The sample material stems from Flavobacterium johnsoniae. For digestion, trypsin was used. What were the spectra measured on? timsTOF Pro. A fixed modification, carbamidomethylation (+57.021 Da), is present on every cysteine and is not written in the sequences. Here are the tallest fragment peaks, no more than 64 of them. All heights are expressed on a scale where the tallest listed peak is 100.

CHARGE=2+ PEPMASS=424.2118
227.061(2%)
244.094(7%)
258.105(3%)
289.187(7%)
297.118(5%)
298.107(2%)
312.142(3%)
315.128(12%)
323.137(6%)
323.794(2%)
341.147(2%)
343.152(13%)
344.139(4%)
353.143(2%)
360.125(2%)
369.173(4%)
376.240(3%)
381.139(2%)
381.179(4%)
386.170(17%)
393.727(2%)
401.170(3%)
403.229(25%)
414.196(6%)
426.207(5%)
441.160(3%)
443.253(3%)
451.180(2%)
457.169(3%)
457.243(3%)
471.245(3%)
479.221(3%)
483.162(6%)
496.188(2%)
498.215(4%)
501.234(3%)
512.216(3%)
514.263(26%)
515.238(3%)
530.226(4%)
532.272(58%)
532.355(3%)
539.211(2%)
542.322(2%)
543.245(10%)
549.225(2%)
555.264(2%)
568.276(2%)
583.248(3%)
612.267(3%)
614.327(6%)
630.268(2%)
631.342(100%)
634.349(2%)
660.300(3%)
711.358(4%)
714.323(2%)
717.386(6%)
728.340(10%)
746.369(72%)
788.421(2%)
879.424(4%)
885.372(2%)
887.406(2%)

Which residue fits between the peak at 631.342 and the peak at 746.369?
That is a gap of 115.027, so it matches aspartate (D) (residue mass 115.027).

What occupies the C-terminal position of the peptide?
Lysine, i.e. K.

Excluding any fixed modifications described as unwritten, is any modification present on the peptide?
No, none to report.

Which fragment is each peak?
ion	m/z
y3 +AAK	289.187
y4 +N	403.229
y5 +E	532.272
y6 +V	631.342
y7 +D	746.369
b6	630.268
y5-H2O	514.263
b6-H2O	612.267
int. EN	244.094
int. ENA-H2O	297.118
int. ENA	315.128
int. ENAA	386.170
int. VENA	414.196

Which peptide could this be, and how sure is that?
{"TDVENAAK": "99%"}

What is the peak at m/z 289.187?
The signal at m/z 289.187 corresponds to y3, namely the last 3 residues (AAK), charge 1+.

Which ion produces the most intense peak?
m/z 631.342: y6, the last 6 residues (VENAAK), charge 1+.

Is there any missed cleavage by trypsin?
Missed sites: 0.

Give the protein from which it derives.
Late embryogenesis abundant protein (SAMN05444388_101126, A0A1M6RQP1), residues 84 to 91; it is shared, with other genes numbering 1.